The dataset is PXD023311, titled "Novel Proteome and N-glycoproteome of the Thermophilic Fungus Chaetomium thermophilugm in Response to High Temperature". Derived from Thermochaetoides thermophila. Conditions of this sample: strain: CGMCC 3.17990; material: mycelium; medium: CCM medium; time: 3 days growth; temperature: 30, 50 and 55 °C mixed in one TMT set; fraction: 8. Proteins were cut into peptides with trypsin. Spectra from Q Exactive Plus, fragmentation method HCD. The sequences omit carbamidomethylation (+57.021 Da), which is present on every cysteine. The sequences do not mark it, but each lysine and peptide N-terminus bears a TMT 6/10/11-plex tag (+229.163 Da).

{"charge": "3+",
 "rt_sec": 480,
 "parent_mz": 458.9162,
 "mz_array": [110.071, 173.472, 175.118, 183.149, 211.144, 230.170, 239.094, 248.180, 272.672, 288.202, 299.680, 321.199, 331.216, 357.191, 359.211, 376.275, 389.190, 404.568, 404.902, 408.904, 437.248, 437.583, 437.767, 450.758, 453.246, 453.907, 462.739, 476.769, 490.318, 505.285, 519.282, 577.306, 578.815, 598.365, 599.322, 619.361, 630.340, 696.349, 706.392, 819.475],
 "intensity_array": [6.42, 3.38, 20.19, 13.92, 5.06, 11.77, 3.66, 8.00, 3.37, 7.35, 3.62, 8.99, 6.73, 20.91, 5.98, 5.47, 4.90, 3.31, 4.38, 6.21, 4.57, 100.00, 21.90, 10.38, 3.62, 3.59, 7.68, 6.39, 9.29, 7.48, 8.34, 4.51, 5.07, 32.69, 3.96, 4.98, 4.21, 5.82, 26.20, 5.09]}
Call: EM[Oxidation]RDPNIVR
ID confidence: fairly high
Not ruled out: none found
PTMs: oxidation on M2 | Formula: C54[13C]4H100N17[15N]O18S | Calculated mass: 1373.7288 Da | Error: -1.5 ppm | Share of listed intensity explained: 43% | Cleavages seen: 3 of 8 | Measured neutral mass: 1373.727 Da
Fragment assignments: 175.12 (y1) | 230.17 (tag ion) | 331.22 (a1) | 359.21 (b1) | 389.19 (b4^2) | 437.58 (parent-CH4SO^3) | 453.25 (parent-NH3^3) | 598.37 (y5)